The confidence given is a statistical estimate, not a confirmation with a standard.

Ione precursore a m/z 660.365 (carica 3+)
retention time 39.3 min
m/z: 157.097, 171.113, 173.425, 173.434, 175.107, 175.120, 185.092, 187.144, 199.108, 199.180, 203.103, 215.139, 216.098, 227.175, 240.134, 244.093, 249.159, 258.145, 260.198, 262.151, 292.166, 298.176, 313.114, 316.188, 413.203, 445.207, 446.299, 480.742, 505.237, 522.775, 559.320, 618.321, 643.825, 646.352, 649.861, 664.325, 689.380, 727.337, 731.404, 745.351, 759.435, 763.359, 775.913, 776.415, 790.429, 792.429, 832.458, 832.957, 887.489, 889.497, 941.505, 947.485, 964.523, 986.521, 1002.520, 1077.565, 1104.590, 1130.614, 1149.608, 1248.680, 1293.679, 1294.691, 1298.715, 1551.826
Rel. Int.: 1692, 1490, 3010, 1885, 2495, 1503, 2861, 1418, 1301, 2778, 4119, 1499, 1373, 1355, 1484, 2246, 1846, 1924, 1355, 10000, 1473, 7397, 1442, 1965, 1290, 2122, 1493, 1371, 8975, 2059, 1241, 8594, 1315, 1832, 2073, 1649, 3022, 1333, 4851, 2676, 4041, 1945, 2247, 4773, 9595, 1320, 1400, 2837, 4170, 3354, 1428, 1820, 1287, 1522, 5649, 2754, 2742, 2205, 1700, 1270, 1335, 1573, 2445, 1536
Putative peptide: TTIIGVTYKDGVILGADSR (secure, 99%)
Elemental formula: C87H147N23O29
Share of listed intensity explained: 54%
Bonds covered: 13 of 18
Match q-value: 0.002
Stretches of unproven order: G5-T7, G15-D17
Peak identities:
* 157.097 = int. GV
* 171.113 = int. IG
* 175.107 = a2+
* 175.120 = y1+
* 185.092 = b2-H2O+
* 187.144 = int. TI-CO
* 199.180 = int. II-CO
* 203.103 = b2+
* 215.139 = int. TI
* 216.098 = y4-NH3++
* 227.175 = int. II
* 240.134 = int. GVT-H2O
* 244.093 = int. GAD
* 258.145 = int. GVT
* 262.151 = y2+
* 292.166 = int. YK
* 298.176 = b3-H2O+
* 316.188 = b3+
* 505.237 = y5+
* 618.321 = y6+
* 731.404 = y7+
* 775.913 = y15++
* 832.458 = y16++
* 887.489 = y9+
* 1002.520 = y10+
* 1130.614 = y11+
* 1149.608 = b11+
* 1248.680 = b12+
* 1293.679 = y12+
* 1294.691 = y12+ iso1

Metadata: Digestion enzyme: trypsin. Fragment spectra were generated by HCD and measured on Orbitrap Fusion.